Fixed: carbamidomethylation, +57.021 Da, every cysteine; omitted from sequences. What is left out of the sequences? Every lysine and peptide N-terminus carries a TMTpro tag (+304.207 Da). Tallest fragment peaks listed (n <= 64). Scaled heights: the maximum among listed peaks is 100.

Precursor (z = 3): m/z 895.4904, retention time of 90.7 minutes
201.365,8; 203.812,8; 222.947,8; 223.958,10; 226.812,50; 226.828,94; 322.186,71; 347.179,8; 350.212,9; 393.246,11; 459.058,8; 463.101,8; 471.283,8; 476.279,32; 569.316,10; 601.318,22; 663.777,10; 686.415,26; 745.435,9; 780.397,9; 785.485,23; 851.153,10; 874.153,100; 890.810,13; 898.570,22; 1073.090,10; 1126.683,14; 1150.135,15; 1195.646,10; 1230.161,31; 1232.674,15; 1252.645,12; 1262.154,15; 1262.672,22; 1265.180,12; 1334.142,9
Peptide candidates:
1) GNPLVLLDEIDKM[Oxidation]ANDFR (90%)
PTMs: oxidation on M13
Error: -0.2 ppm
Matched intensity: 41%
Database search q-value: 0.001
Taxon: Bdellovibrio bacteriovorus
Measured neutral mass: 2683.449 Da
Peak labels: 322.19 y2; 601.32 y7++; 476.28 b2; 686.42 b4; 785.49 b5; 898.57 b6; 1126.68 b8; 874.15 precursor-CH4SO+++

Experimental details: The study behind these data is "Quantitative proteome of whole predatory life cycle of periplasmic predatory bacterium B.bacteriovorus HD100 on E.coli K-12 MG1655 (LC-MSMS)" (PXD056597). The analysed material came from Bdellovibrio bacteriovorus HD100. Proteins were subjected to digestion with trypsin. Data were collected on Orbitrap Fusion Lumos.